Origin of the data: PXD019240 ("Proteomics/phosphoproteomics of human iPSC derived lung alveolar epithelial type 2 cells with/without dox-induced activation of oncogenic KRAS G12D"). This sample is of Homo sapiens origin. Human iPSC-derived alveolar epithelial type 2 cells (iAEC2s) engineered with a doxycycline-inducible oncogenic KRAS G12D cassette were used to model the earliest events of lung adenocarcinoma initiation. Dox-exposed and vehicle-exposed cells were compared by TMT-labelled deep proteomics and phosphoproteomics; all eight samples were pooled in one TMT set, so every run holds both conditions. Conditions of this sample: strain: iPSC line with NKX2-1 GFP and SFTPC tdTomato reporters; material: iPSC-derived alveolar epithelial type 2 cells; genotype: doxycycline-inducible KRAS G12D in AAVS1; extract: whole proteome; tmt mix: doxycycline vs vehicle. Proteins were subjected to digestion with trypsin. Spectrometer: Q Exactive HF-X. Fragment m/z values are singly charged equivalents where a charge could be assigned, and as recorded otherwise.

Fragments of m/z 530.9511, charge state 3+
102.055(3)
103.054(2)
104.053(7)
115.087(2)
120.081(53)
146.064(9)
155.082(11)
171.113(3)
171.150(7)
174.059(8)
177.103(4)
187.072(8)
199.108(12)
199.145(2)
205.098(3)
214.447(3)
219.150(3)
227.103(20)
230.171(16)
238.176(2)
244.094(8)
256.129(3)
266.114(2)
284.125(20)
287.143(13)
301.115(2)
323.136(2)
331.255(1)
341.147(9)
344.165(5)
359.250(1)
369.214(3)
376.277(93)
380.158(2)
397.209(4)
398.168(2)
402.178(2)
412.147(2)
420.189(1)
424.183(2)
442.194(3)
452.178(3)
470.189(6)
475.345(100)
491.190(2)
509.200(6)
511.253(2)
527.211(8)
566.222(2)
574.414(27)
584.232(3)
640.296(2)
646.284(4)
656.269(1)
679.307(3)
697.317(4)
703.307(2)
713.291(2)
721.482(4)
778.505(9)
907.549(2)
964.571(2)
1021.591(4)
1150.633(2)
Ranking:
- [Acetyl]-MLGPEGGEGFVVK[TMT6plex]: 99%
PTMs: acetylation on the N-terminus and a TMT 6/10/11-plex tag on K13 | Theoretical neutral mass: 1589.8326 Da | Intensity explained: 88% | Backbone bonds with an ion: 12 of 12 | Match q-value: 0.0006 | Taxon: Homo sapiens | Order taken from the database: none
Assignments: 102.055 = E immonium, 104.053 = M immonium, 120.081 = F immonium, 146.064 = a1, 155.082 = internal GP, 171.113 = internal LG, 171.150 = internal VV-CO, 174.059 = b1, 177.103 = internal GF-CO, 187.072 = internal EG, 199.108 = internal PE-CO, 199.145 = internal VV, 205.098 = internal GF, 227.103 = internal PE, 230.171 = intact tag, 238.176 = y2²⁺, 244.094 = internal EGG, 266.114 = internal GPE-H2O, 284.125 = internal GPE, 287.143 = b2, 301.115 = internal GGEG, 341.147 = internal GPEG, 344.165 = b3, 359.250 = y1-NH3, 376.277 = y1, 397.209 = internal LGPE, 470.189 = internal PEGGE, 475.345 = y2, 527.211 = internal PEGGEG, 574.414 = y3, 721.482 = y4, 778.505 = y5, 907.549 = y6, 964.571 = y7, 1021.591 = y8, 1150.633 = y9